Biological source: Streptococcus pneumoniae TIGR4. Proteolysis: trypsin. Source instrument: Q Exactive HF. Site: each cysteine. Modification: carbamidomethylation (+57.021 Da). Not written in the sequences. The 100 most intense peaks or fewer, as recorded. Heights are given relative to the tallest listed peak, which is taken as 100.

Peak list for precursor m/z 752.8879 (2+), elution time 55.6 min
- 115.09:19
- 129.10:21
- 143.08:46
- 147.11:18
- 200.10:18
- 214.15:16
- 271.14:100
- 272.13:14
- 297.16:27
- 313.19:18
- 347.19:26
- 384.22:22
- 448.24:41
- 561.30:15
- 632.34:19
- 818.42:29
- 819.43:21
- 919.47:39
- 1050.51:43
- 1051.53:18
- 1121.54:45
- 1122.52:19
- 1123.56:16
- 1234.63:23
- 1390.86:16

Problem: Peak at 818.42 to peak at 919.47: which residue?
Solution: Difference 101.05, in line with threonine (T) (residue mass 101.05).

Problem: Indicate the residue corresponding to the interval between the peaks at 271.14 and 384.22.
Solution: A gap of 113.08 fits leucine or isoleucine (L/I), residue mass 113.08.

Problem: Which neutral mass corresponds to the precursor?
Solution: (m/z − 1.00728) × 2 = 1503.761 Da.

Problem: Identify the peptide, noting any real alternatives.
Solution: AAQLAMTGEALTAEK (0.99)

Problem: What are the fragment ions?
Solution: 115.09 [a2], 129.10 [y1-H2O], 143.08 [b2], 147.11 [y1], 200.10 [internal AQ], 271.14 [b3], 347.19 [y3], 384.22 [b4], 448.24 [y4], 818.42 [y8], 819.43 [y8 isotope], 919.47 [y9], 1050.51 [y10], 1121.54 [y11], 1234.63 [y12]